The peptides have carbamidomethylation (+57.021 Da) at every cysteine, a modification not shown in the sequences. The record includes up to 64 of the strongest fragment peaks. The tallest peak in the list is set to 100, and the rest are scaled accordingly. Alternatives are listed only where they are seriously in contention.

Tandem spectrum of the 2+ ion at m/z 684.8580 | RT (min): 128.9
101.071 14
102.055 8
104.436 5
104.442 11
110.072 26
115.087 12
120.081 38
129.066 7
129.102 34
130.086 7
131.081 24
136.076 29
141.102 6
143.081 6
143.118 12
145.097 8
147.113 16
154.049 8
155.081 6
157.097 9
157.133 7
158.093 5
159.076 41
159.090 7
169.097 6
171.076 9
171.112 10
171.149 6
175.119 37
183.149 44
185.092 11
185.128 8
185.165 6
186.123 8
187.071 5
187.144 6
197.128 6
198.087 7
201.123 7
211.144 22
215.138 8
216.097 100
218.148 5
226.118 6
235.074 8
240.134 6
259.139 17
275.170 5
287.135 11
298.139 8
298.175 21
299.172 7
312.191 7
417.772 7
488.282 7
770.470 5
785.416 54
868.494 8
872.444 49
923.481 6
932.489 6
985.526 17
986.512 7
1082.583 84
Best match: SAGAPLSPAELAER - 0.99
Mods: none; Chemical formula: C58H97N17O21; Theoretical neutral mass: 1367.7045 Da; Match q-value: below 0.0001; From protein: Ribonuclease R (rnr, A0ABR4RCS7); Position in protein: 38-51; Taxon: Bordetella bronchiseptica; Order not shown by the fragments: S1-A2, P8-E10, L11-E13
Peak annotations: 101.071: AG-CO internal | 102.055: imm(E) | 129.066: AG internal | 131.081: a2 | 141.102: AP-CO internal | 157.097: SP-CO internal | 157.133: LA-CO internal | 158.093: y1-NH3 | 159.076: b2 | 169.097: AP internal | 175.119: y1 | 183.149: PL-CO internal | 185.092: SP internal | 185.128: LA internal | 198.087: b3-H2O | 201.123: LS internal | 211.144: PL internal | 216.097: b3 | 226.118: GAP internal | 259.139: a4 | 287.135: b4 | 298.139: PAE internal | 298.175: PLS internal | 488.282: y4 | 785.416: y7 | 872.444: y8 | 985.526: y9 | 1082.583: y10

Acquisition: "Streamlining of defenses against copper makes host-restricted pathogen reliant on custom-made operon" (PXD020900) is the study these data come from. The sample is from Bordetella bronchiseptica. Recorded for this sample: material: cells; medium: Stainer-Scholte medium. The proteins had been digested by trypsin. Instrument used: Q Exactive.